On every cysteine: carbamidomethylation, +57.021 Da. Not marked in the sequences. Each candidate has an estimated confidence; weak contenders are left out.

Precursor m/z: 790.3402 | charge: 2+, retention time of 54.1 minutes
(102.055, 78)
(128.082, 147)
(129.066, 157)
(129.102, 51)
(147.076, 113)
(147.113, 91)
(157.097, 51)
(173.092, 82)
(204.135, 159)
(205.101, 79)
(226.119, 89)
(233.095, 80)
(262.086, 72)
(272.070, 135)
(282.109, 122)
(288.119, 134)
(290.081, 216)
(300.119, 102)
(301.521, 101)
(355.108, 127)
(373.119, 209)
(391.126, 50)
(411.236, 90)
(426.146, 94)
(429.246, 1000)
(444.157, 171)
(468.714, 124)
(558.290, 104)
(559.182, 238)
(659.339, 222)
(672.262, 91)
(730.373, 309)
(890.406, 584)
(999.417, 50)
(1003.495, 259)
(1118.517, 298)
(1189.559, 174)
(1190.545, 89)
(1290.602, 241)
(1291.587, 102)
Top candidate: ECTADLCATEPQGK
Match probability: 0.99
Mods: only the fixed ones | Explained intensity: 77% | Backbone bonds with an ion: 11 of 13 | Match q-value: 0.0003 | Protein match: Phosphodiesterase 4D interacting protein (PDE4DIP, A0A8V0YSF3) | Location: 401-414 | Taxon: Gallus gallus | Measured neutral mass: 1578.666 Da | Residues whose order the peaks leave open: E1-C2, P11-Q12
Ions assigned:
147.113: y1
204.135: y2
429.246: y4
558.290: y5
659.339: y6
730.373: y7
890.406: y8
1003.495: y9
1118.517: y10
1189.559: y11
1290.602: y12
290.081: b2
391.126: b3
129.102: y1-18
411.236: y4-18
272.070: b2-18
373.119: b3-18
444.157: b4-18
559.182: b5-18
672.262: b6-18
102.055: a1
262.086: a2
173.092: internal-TA
226.119: internal-PQ
288.119: internal-TAD

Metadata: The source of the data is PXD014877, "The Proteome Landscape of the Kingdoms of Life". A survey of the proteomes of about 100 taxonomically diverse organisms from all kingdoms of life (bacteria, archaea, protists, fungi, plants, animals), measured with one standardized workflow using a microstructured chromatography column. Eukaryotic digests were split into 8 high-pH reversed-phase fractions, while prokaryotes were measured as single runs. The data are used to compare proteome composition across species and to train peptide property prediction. Proteolysis: trypsin. Peptides were fragmented with HCD and the spectra were recorded on Q Exactive.